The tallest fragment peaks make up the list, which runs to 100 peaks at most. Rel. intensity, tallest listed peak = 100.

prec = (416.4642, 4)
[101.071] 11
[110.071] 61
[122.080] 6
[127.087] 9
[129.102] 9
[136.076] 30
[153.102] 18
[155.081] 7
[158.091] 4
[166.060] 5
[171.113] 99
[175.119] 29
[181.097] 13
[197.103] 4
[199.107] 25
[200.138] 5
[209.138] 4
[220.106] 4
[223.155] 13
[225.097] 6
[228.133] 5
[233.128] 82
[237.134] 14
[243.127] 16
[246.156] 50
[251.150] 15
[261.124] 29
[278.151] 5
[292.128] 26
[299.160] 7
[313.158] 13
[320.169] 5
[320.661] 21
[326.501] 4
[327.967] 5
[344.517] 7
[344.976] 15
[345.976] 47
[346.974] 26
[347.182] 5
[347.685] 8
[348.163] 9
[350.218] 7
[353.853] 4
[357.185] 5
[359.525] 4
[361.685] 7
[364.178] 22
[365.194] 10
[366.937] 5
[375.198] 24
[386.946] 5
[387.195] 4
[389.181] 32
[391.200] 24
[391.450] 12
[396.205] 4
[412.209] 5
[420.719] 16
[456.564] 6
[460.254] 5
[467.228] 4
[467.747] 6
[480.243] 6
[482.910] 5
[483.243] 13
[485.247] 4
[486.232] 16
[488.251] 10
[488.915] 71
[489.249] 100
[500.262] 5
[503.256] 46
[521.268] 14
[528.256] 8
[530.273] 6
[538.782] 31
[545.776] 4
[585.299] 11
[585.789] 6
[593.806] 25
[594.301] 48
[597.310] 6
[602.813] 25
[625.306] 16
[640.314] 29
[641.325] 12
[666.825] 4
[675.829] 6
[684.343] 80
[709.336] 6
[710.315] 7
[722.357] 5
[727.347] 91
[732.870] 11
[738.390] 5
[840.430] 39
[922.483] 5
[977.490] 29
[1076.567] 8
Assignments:
imm. Q 101.071
imm. H 110.071
imm. Y 136.076
y_1-NH3 158.091
a_2 171.113
y_1 175.119
b_2-H2O 181.097
int(SH-CO) 197.103
b_2 199.107
int(QV-CO) 200.138
int(VH-CO) 209.138
int(HI-CO) 223.155
int(SH) 225.097
int(QV) 228.133
int(PY-CO) 233.128
int(VH) 237.134
y_4-H2O 2+ 243.127
y_2 246.156
int(HI) 251.150
int(PY) 261.124
b_3-H2O 278.151
int(YQ) 292.128
y_5 2+ 320.661
y_8 3+ 326.501
int(VHI) 350.218
y_3-H2O 357.185
y_9 3+ 359.525
y_6 2+ 364.178
int(QVH) 365.194
y_12 4+ 366.937
y_3 375.198
int(PYQ) 389.181
y_13 4+ 391.200
y_13 4+ M+1 391.450
b_7 2+ 412.209
y_7 2+ 420.719
y_11 3+ 456.564
y_8-H2O 2+ 480.243
y_4-H2O 485.247
y_4-NH3 486.232
int(PYQV) 488.251
y_12 3+ 488.915
y_8 2+ 489.249
y_4 503.256
y_13 3+ 521.268
int(YQVH) 528.256
y_9-NH3 2+ 530.273
y_9 2+ 538.782
int(PPYQV) 585.299
y_10-H2O 2+ 593.806
y_10-NH3 2+ 594.301
y_10 2+ 602.813
int(PYQVH) 625.306
y_5 640.314
y_11-NH3 2+ 675.829
y_11 2+ 684.343
y_6-NH3 710.315
int(PPYQVH) 722.357
y_6 727.347
y_12 2+ 732.870
int(PYQVHI) 738.390
y_7 840.430
y_8 977.490
y_9 1076.567
Peptide: TPPYQVHISHQEAR 99%
PTMs: none
Calculated monoisotopic mass: 1661.8274 Da
Explained intensity: 83%
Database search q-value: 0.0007
Protein: Sperm-associated antigen 11A (SPAG11A, Q6PDA7)
Residues: 67-80
Observed mass: 1661.828 Da
Order not fixed by the main ion series: none

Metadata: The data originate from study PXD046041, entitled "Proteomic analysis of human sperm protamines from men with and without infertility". Sample source (organism): Homo sapiens. Sample details: material: sperm; extract: acid-extracted protamines, gel bands of protamine 1 and 2. For digestion, trypsin was used. For these measurements the instrument was Orbitrap Fusion Lumos.